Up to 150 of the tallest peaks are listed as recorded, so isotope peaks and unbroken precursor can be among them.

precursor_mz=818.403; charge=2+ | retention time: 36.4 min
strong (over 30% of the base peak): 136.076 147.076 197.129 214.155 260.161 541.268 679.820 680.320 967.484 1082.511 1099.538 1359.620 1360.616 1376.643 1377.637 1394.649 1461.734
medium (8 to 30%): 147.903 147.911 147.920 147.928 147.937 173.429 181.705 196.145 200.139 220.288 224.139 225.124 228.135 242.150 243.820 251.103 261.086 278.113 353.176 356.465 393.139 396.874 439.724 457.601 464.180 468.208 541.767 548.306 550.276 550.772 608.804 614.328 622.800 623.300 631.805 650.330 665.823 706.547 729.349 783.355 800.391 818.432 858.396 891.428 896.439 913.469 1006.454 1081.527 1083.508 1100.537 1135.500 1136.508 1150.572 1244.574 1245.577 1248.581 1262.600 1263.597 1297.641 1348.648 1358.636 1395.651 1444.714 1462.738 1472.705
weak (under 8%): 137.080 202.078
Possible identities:
#1 QLEDGRTLADYNIQ, 0.99
Modifications: none
Elemental formula: C69H110N20O26
Explained intensity: 71%
Bonds covered: 7 of 13
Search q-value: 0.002
Peaks accounted for: 147.076 -> y1; 1082.511 -> b10-NH3; 1099.538 -> b10; 1359.620 -> b12-NH3; 679.820 -> b12-H2O++; 1376.643 -> b12; 136.076 -> immonium Y; 541.268 -> b10-H2O++; 1377.637 -> b12 13C; 680.320 -> b12-H2O++ 13C; 214.155 -> a2; 1394.649 -> y12; 260.161 -> y2; 967.484 -> b9-NH3; 1360.616 -> b12-NH3 13C; 1083.508 -> b10-NH3 13C; 1358.636 -> b12-H2O; 1100.537 -> b10 13C; 1081.527 -> b10-H2O; 622.800 -> b11-H2O++; 278.113 -> internal-YN; 200.139 -> internal-NI-CO; 896.439 -> b8-NH3; 1262.600 -> b11; 1245.577 -> b11-NH3; 1348.648 -> a12; 550.276 -> b10++; 623.300 -> b11-H2O++ 13C; 242.150 -> b2; 1263.597 -> b11 13C; 541.767 -> b10-H2O++ 13C; 1248.581 -> y11-NH3; 631.805 -> b11++; 393.139 -> internal-DYN; 800.391 -> b7; 464.180 -> internal-ADYN; 1395.651 -> y12 13C; 1472.705 -> b13-NH3; 913.469 -> b8; 228.135 -> internal-NI; 468.208 -> b4-H2O; 225.124 -> b2-NH3; 224.139 -> b2-H2O; 137.080 -> immonium Y 13C

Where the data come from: Proteins were cut into peptides with trypsin. Instrument and fragmentation method: Orbitrap Fusion, HCD.